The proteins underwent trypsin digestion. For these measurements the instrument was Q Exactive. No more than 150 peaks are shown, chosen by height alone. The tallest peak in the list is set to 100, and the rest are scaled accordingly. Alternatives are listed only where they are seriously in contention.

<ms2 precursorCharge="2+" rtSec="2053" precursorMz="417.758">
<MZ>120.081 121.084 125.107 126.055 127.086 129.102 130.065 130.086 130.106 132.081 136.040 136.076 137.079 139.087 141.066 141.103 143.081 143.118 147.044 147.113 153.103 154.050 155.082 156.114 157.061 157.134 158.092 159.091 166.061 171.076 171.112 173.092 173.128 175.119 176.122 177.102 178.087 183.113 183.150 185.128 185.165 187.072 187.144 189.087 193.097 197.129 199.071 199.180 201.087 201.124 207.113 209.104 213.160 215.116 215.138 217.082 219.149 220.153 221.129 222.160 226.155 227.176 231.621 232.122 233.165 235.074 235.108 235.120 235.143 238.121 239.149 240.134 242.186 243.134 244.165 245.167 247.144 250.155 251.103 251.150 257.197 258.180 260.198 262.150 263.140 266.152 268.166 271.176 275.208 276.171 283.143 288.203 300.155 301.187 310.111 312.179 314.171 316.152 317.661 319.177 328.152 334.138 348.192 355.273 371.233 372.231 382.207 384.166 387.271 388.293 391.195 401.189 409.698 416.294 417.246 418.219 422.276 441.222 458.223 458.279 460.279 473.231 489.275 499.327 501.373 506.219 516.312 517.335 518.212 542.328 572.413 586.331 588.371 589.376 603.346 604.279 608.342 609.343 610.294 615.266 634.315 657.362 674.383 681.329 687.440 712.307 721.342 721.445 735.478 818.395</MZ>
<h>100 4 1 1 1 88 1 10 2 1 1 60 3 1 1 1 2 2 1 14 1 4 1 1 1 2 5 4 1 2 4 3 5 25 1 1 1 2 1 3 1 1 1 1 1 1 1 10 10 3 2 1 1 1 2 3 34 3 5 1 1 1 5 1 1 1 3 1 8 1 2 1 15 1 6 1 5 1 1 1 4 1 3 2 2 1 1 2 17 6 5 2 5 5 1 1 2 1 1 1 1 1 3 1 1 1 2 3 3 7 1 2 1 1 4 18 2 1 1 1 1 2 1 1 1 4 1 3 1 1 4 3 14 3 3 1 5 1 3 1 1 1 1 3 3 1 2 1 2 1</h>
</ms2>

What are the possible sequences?
FVEAIKK
Match probability: 0.90

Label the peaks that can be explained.
120.081: F immonium, 121.084: F immonium M+1, 129.102: y1-H2O, 130.086: y1-NH3, 130.106: y1-H2O M+1, 147.113: y1, 219.149: a2, 220.153: a2 M+1, 247.144: b2, 257.197: y2-H2O, 258.180: y2-NH3, 275.208: y2, 300.155: internal VEA, 314.171: internal EAI, 348.192: a3, 388.293: y3, 588.371: y5, 589.376: y5 M+1, 687.440: y6

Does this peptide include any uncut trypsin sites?
Cleavage did not occur after K6; the total is 1.